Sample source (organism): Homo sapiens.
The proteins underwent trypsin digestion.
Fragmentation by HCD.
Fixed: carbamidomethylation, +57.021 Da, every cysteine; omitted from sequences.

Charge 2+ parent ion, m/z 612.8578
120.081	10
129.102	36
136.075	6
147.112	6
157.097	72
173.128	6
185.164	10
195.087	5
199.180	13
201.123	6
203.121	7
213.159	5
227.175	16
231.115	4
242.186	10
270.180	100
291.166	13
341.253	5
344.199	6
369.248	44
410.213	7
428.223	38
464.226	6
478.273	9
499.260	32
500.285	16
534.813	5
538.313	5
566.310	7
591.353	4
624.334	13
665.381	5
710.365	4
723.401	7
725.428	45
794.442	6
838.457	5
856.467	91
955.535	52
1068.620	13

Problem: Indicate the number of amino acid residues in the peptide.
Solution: Length: 11 residues.

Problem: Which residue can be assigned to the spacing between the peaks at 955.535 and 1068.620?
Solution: Gap of 113.085 observed, consistent with residue mass 113.084 for leucine or isoleucine (L/I).

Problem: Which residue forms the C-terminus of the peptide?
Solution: K, lysine.

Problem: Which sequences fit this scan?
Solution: (+43.01)-LLVMLLAHGSK (high, 99%)

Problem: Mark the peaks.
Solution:
- a1, 129.102
- y1, 147.112
- b1, 157.097
- internal LV-CO, 185.164
- internal HG, 195.087
- internal LL-CO, 199.180
- internal VM-CO, 203.121
- internal LV, 213.159
- internal LL, 227.175
- internal VM, 231.115
- a2, 242.186
- b2, 270.180
- y3, 291.166
- a3, 341.253
- internal LVM, 344.199
- b3, 369.248
- y4-H2O, 410.213
- y4, 428.223
- y9²⁺, 478.273
- y5, 499.260
- b4, 500.285
- y10²⁺, 534.813
- y7, 725.428
- y8-H2O, 838.457
- y8, 856.467
- y9, 955.535
- y10, 1068.620